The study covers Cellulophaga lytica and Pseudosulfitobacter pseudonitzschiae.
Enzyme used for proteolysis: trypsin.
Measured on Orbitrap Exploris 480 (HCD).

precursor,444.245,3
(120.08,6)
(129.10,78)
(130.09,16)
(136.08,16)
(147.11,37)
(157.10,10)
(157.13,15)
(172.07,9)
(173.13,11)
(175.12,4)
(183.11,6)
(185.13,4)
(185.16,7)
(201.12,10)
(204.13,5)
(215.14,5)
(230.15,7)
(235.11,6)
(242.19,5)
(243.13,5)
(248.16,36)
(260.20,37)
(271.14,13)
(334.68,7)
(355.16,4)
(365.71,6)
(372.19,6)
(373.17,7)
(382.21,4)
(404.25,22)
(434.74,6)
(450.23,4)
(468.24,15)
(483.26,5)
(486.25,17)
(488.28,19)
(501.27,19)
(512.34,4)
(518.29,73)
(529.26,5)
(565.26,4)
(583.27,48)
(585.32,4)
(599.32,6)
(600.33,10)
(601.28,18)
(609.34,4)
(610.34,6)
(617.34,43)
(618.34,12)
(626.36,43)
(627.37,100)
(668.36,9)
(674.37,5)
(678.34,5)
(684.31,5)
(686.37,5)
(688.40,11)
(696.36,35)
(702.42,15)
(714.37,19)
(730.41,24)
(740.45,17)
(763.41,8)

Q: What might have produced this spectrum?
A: EVKEDIVNGVTK
Confidence: secure, 99%

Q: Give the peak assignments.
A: 147.11: y1, 248.16: y2, 404.25: y4, 518.29: y5, 486.25: b4, 601.28: b5, 714.37: b6, 129.10: y1-H2O, 130.09: y1-NH3, 230.15: y2-H2O, 501.27: y5-NH3, 468.24: b4-H2O, 583.27: b5-H2O, 696.36: b6-H2O, 201.12: a2, 686.37: a6, 271.14: int(VNG), 355.16: int(KED-H2O), 372.19: int(NGVT), 373.17: int(KED)

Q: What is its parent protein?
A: DNA helicase RecQ (Celly_0030, F0RFC3, Cellulophaga lytica), residues 104 to 115.

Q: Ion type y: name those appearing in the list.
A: y1, y2, y4 and y5.

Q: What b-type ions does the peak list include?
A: b4, b5 and b6.